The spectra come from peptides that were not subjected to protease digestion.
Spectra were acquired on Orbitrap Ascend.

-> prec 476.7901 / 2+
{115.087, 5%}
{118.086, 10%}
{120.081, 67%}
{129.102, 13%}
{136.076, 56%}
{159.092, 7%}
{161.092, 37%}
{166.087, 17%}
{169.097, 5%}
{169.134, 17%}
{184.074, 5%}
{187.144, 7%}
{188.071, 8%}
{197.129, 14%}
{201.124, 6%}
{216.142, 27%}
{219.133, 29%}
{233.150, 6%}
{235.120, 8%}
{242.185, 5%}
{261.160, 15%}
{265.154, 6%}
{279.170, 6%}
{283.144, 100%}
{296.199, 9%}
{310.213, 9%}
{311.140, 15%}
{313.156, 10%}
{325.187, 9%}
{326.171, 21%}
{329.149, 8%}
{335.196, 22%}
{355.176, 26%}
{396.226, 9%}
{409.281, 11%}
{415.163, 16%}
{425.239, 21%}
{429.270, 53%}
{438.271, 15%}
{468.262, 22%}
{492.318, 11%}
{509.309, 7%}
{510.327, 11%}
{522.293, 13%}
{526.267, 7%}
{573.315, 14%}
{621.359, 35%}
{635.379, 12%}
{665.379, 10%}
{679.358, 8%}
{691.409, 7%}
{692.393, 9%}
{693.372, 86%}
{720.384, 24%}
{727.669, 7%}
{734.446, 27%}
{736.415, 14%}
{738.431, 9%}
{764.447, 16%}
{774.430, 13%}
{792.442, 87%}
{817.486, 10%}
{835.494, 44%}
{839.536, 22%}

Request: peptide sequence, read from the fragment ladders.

The precursor appears at m/z 476.7901 with charge 2+; its neutral mass is 951.566 Da.

b fragments, read from the N-terminus, starting with one proton (1.007):
b2 197.129: +196.122 = possibly P + V
b3 296.199: +99.070 = V
b4 425.239: +129.040 = E
b5 522.293: +97.054 = P
b6 621.359: +99.066 = V
b7 734.446: +113.087 = L/I
b8 835.494: +101.048 = T
Last b ion to whole peptide (MH+, less water): 99.07 = V

Together the steps give <196.122>VEPVLTV, with each open stretch written as its mass. L is written for L/I.

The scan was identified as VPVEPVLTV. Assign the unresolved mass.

VP accounts for the 196.122 gap (calc. 196.121).
Total: 951.564 Da calculated, 951.566 Da from the precursor.

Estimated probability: 98%
Assigned peaks:
* 118.09 = y_1
* 169.13 = a_2
* 197.13 = b_2
* 201.12 = y_2-H2O
* 219.13 = y_2
* 296.20 = b_3
* 310.21 = internal PVL
* 326.17 = internal PVE
* 425.24 = b_4
* 510.33 = y_5-H2O
* 522.29 = b_5
* 621.36 = b_6
* 635.38 = internal PVEPVL
* 734.45 = b_7
* 817.49 = b_8-H2O
* 835.49 = b_8